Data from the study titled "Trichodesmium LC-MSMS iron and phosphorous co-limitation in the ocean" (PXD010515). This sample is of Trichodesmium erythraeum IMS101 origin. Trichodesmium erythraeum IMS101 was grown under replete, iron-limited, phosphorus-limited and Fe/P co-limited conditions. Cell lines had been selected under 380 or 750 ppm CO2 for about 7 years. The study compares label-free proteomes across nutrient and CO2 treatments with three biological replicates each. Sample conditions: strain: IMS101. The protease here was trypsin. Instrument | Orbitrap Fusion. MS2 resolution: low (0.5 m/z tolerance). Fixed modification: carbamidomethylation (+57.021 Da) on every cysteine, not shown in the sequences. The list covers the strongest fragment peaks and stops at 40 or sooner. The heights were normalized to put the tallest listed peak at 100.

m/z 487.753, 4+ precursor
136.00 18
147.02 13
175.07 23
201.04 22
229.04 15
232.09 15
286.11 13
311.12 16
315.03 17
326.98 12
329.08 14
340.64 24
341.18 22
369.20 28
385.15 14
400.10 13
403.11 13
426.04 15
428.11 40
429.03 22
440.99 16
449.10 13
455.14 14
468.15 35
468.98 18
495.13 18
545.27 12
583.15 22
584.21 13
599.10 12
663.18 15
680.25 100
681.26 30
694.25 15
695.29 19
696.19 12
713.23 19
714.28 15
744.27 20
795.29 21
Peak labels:
  175.07 y1+ +R
  232.09 y2+ +G
  369.20 y3+ +H
  468.15 y4+ +V
  583.15 y5+ +D
  680.25 y6+ +P
  340.64 y6++
  795.29 y7+ +D
  329.08 b3+ +LTN
  428.11 b4+ +V
  713.23 b7+ +VAD
  311.12 b3-H2O+
  695.29 b7-H2O+
  681.26 y6+ iso1
Match: LTNVVADIVNNDPDVHGR
Probability correct: 0.99
Modified residues: none
Calculated mass: 1946.9810 Da
Cleavages seen: 10 of 17
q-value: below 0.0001
Protein match: Alpha-1,4 glucan phosphorylase (Tery_3694, Q10YB9)
Location: 623-640
Species: Trichodesmium erythraeum
Precursor neutral mass: 1946.983 Da